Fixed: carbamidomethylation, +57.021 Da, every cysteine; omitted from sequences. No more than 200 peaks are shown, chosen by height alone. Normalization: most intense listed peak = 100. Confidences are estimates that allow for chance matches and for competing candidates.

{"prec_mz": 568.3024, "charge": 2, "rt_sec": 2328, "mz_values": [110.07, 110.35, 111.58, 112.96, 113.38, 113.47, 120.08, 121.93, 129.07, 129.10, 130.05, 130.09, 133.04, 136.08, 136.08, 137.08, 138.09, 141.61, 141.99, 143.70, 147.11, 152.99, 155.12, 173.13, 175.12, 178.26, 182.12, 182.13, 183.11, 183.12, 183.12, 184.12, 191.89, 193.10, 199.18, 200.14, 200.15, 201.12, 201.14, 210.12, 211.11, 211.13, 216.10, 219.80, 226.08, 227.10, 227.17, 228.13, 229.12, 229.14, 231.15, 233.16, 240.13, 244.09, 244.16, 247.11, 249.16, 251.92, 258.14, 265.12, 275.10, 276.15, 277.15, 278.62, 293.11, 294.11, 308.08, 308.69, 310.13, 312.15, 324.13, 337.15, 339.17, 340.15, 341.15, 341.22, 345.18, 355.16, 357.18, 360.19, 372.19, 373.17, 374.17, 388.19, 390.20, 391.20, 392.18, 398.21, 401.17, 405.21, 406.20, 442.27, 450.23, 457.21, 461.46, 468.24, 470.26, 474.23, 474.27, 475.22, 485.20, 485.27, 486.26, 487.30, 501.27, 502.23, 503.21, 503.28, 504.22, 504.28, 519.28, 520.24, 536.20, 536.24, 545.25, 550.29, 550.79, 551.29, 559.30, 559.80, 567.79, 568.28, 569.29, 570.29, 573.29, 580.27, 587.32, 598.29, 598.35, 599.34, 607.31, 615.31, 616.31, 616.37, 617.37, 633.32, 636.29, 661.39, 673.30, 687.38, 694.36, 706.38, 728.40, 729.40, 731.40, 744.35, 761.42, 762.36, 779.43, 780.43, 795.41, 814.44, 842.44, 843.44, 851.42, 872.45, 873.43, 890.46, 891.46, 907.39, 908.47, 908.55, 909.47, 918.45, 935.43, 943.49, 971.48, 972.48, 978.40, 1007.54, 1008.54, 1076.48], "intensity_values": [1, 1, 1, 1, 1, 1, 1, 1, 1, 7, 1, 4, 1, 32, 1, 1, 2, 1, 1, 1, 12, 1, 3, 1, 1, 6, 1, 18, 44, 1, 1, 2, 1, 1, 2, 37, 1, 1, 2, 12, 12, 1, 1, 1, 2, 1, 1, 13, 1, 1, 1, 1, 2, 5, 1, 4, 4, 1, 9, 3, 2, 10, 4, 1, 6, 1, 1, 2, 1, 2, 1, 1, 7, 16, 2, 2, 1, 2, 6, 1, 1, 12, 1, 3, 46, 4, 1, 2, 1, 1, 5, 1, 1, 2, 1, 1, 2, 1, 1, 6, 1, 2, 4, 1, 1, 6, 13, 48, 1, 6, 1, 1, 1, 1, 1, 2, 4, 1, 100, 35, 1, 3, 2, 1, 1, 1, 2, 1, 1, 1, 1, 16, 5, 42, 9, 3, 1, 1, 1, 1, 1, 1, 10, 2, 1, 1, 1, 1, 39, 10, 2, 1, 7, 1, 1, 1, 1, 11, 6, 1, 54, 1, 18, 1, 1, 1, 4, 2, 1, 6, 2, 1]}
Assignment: QVEYLINEK
Conf.: 99%
Next best: none close
PTMs: none
Chemical formula: C51H82N12O17
Calculated monoisotopic mass: 1134.5921 Da
Precursor mass error: -1.6 ppm
Bonds covered: 8 of 8
Protein match: Aspartate aminotransferase (GOT1, A0A096P648)
Protein positions: 370-378
Neutral mass: 1134.590 Da
What each peak is:
559.30	p-H2O++
908.47	y7
503.28	y4
390.20	y3
616.37	y5
779.43	y6
200.14	a2
559.80	p-H2O++ 13C
136.08	imm Y
909.47	y7 13C
340.15	b3-NH3
615.31	b5-H2O
228.13	b2
503.21	b4-NH3
211.11	b2-NH3
147.11	y1
373.17	y3-NH3
210.12	b2-H2O
890.46	y7-H2O
276.15	y2
780.43	y6 13C
728.40	b6-H2O
258.14	y2-H2O
617.37	y5 13C
129.10	y1-H2O
339.17	b3-H2O
842.44	b7-H2O
502.23	b4-H2O
293.11	int EY
504.28	int YLIN
357.18	b3
1007.54	y8
891.46	y7-H2O 13C
406.20	int EYL
244.09	int NE
391.20	y3 13C
249.16	int YL-CO
130.09	y1-NH3
971.48	b8-H2O
277.15	int YL
486.26	y4-NH3
388.19	int EYL-H2O
633.32	b5
265.12	int EY-CO
341.22	int LIN
470.26	int LINE
1008.54	y8 13C
729.40	b6-H2O 13C
341.15	b3-NH3 13C
972.48	b8-H2O 13C
201.14	a2 13C
199.18	int LI-CO
275.10	int EY-H2O
485.27	y4-H2O
308.69	y5++
226.08	int NE-H2O
843.44	b7-H2O 13C
372.19	y3-H2O
504.22	b4-NH3 13C
229.12	int VE
599.34	y5-NH3
137.08	imm Y 13C
374.17	y3-NH3 13C
520.24	b4
227.17	int LI
519.28	int EYLI
216.10	int NE-CO
201.12	int VE-CO
761.42	y6-H2O
392.18	int VEY
294.11	int EY 13C
229.14	b2 13C
211.13	b2-H2O 13C
598.35	y5-H2O

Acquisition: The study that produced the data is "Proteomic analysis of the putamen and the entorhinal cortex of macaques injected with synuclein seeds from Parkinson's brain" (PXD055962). Proteins were proteolysed with trypsin. Data were collected with HCD fragmentation on Orbitrap Fusion Lumos.